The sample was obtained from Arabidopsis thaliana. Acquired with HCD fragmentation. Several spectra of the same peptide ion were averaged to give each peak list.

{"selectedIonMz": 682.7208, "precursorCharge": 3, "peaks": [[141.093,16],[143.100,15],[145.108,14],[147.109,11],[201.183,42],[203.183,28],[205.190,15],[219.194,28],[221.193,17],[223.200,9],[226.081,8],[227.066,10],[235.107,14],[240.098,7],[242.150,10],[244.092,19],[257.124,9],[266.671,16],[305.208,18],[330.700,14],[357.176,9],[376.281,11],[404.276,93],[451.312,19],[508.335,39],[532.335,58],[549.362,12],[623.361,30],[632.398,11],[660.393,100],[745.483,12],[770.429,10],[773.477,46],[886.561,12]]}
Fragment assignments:
int. QL	242.15
int. QD	244.09
int. QQ	257.12
cleaved tag	305.21
int. LQD	357.18
a(1)+	376.28
b(1)+	404.28
y(1)+	451.31
y(2)+	508.34
b(2)+	532.34
y(3)+	623.36
a(3)+	632.40
b(3)+	660.39
a(4)+	745.48
y(4)+	770.43
b(4)+	773.48
b(5)+	886.56
Candidates:
1) [+304.2054]-VQQLLQDFFN[+0.9840]GK[+304.2054] | 99%
Modified residues: an iTRAQ 8-plex tag on the N-terminus, deamidation on N10 and an iTRAQ 8-plex tag on K12
Bonds covered: 9 of 11
Order not fixed by the main ion series: Q6-F8